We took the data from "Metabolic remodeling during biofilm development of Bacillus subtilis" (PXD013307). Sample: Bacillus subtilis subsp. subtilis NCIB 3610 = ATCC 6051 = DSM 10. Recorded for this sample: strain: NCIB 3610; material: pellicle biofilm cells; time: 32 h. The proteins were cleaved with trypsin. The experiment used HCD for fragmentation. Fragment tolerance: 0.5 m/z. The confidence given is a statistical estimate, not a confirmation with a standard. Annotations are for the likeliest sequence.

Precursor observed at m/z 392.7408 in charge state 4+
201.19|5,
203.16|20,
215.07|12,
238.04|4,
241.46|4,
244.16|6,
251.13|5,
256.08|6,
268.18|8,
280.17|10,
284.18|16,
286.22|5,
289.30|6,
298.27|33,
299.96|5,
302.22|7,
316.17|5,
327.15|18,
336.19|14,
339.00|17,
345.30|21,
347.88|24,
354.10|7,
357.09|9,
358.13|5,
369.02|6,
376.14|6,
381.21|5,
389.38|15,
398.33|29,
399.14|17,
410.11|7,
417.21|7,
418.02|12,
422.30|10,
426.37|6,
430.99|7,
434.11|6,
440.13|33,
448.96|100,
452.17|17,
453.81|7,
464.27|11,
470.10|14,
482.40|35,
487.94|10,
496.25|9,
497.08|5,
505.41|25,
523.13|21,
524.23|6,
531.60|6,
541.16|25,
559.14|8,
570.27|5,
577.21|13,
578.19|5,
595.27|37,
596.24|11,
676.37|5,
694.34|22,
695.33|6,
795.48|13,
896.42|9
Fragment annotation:
| m/z | ion |
|---|---|
| 345.30 | y2 +K(but)K |
| 482.40 | y3 +H |
| 595.27 | y4 +L |
| 694.34 | y5 +V |
| 347.88 | y5(2+) |
| 795.48 | y6 +T |
| 398.33 | y6(2+) |
| 896.42 | y7 +T |
| 448.96 | y7(2+) |
| 505.41 | y8(2+) +I |
| 203.16 | b2 +TT |
| 316.17 | b3 +L |
| 417.21 | b4 +T |
| 559.14 | b6 +AA |
| 464.27 | y3-H2O |
| 298.27 | y4(2+) or b3-H2O |
| 541.16 | y9(2+) or b6-H2O |
| 596.24 | y4 13C |
| 695.33 | y5 13C |
Rank 1: TTLTAAITTVLHK(but)K [85%]
Modifications: butyrylation on K13
Elemental formula: C71H126N18O21
Calculated mass: 1566.9345 Da
Error: -0.3 ppm
Intensity explained: 51%
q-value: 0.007
From protein: Elongation factor Tu (tuf, P33166)
Residues: 26-39
Taxon: Bacillus subtilis
Order not shown by the fragments: K13-K14